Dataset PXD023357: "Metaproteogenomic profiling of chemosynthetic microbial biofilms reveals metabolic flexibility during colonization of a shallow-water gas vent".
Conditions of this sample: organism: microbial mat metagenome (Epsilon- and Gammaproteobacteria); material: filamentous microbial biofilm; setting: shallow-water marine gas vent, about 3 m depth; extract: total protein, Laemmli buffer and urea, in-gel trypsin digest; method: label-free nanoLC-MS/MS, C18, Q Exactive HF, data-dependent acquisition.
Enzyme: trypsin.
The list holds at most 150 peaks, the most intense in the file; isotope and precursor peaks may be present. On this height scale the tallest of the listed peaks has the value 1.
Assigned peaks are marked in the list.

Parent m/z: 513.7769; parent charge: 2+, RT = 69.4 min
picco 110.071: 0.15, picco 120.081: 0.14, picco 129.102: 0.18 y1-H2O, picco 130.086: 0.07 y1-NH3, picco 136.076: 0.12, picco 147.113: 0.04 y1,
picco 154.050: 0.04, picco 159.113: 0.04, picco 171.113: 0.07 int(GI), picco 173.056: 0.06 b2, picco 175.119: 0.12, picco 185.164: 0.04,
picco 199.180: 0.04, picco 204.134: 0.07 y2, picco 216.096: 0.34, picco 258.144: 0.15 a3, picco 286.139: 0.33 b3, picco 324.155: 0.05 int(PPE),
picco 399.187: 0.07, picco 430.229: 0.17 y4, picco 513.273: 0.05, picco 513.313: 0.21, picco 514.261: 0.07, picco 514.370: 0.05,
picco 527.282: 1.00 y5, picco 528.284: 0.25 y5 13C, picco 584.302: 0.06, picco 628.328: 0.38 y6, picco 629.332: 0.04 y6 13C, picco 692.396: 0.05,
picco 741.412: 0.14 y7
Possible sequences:
* DGILTPPEGK (prob. 99%)
PTMs: none
Formula: C45H75N11O16
Calculated monoisotopic mass: 1025.5393 Da
Precursor error: -0.1 ppm
Intensity explained: 65%
Bonds covered: 7 of 9
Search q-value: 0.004
Precursor neutral mass: 1025.539 Da
Order not shown by the fragments: D1-G2, P7-E8